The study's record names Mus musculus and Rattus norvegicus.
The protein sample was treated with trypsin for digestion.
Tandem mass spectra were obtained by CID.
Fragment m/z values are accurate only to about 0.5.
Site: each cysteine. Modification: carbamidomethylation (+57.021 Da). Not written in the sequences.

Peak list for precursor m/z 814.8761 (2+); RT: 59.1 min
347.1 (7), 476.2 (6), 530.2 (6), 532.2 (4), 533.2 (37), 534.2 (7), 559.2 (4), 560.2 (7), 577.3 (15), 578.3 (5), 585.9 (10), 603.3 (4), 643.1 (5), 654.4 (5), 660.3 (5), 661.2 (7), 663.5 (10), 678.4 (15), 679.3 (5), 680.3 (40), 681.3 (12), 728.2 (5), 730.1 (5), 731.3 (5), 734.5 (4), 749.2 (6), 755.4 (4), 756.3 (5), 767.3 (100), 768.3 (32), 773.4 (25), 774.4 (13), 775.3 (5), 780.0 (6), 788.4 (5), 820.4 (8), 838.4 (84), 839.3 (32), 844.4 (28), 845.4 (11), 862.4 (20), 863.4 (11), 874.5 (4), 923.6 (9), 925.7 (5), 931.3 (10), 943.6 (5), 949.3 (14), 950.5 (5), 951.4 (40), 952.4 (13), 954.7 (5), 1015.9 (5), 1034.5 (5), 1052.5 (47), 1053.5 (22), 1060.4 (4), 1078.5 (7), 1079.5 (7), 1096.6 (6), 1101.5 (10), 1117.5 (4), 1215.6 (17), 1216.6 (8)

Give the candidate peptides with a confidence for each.
- GLDQYTLASFGEGDR: almost certain, 99%

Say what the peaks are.
y3 (347.1) | y4 (476.2) | y5 (533.2) | y6 (680.3) | y7 (767.3) | y8 (838.4) | y9 (951.4) | y10 (1052.5) | y11 (1215.6) | b5 (577.3) | b6 (678.4) | b8 (862.4) | b9 (949.3) | b10 (1096.6) | y7-H2O (749.2) | y8-H2O (820.4) | y10-H2O (1034.5) | y12-H2O++ (663.5) | b5-H2O (559.2) | b5-NH3 (560.2) | b6-H2O (660.3) | b6-NH3 (661.2) | b7-H2O (773.4) | b8-H2O (844.4) | b10-H2O (1078.5) | y5 13C (534.2) | b5 13C (578.3) | b6 13C (679.3) | y6 13C (681.3) | y7 13C (768.3) | y8 13C (839.3) | b8 13C (863.4) | b9 13C (950.5) | y9 13C (952.4) | y10 13C (1053.5) | y11 13C (1216.6)

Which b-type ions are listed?
b5, b6, b8, b9 and b10.